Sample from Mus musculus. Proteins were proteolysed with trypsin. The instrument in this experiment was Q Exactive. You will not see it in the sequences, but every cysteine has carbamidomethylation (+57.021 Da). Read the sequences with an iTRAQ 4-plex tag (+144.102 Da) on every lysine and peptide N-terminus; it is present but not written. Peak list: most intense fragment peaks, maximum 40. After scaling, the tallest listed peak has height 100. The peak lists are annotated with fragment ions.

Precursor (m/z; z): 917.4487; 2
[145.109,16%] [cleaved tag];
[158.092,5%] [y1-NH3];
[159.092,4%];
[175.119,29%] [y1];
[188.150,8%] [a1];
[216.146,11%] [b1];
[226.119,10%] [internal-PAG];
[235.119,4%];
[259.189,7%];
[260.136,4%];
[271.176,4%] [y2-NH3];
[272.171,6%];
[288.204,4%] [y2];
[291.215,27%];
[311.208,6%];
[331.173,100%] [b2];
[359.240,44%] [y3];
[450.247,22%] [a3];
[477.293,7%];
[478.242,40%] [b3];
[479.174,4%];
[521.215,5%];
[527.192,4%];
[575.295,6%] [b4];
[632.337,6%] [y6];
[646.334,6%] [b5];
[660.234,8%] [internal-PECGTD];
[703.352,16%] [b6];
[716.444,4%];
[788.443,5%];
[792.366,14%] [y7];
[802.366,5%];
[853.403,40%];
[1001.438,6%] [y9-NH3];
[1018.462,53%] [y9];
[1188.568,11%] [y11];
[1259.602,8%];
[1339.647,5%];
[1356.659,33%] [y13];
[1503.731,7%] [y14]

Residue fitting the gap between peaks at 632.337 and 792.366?
The spacing of 160.029 matches cysteine (C) with carbamidomethylation, whose residue mass is 160.031.

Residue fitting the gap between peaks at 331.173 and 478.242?
A difference of 147.069 is observed; it matches phenylalanine (F), residue mass 147.068.

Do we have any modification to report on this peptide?
No modifications to list.

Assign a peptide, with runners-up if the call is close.
ADFPAGIPECGTDALR 99%

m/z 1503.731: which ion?
The signal at m/z 1503.731 corresponds to y14, namely the last 14 residues (FPAGIPECGTDALR), charge 1+.

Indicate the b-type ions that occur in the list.
b1, b2, b3, b4, b5 and b6.